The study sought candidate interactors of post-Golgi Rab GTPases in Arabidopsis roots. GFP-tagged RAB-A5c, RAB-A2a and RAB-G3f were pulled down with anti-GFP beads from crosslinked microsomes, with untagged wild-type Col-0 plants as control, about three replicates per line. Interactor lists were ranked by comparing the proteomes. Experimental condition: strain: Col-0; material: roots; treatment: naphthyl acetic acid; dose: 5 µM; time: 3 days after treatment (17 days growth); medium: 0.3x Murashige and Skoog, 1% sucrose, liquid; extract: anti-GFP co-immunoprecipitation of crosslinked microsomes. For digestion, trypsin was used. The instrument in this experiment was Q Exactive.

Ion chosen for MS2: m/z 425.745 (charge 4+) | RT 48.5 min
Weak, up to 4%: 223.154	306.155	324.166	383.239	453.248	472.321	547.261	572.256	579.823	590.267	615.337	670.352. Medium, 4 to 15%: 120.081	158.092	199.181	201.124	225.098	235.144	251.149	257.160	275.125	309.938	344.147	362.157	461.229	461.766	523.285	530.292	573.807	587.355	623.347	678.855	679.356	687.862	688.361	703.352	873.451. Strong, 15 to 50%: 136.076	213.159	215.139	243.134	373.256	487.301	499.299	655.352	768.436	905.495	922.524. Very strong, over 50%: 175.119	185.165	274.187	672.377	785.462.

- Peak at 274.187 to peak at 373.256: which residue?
  The step is 99.069; valine (V) has residue mass 99.068 and matches it.

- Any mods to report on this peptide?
  No modification to report.

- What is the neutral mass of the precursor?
  1698.951 Da, the result of (m/z minus 1.00728) times 4.

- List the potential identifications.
  LVLEVSHHLGQNVVR, 99%

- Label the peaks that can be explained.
  175.119 y1, 274.187 y2, 373.256 y3, 487.301 y4, 672.377 y6, 785.462 y7, 922.524 y8, 461.766 y8++, 530.292 y9++, 573.807 y10++, 623.347 y11++, 687.862 y12++, 213.159 b2, 158.092 y1-NH3, 257.160 y2-NH3, 655.352 y6-NH3, 768.436 y7-NH3, 905.495 y8-NH3, 453.248 y8-NH3++, 678.855 y12-H2O++, 679.356 y12-NH3++, 185.165 a2, 215.139 int LE-CO, 223.154 int HL-CO, 225.098 int SH, 243.134 int LE, 251.149 int HL, 275.125 int HH, 306.155 int VSH-H2O, 324.166 int VSH, 344.147 int SHH-H2O, 362.157 int SHH, 461.229 int VSHH, 688.361 y12++ isotope

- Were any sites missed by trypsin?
  None were missed.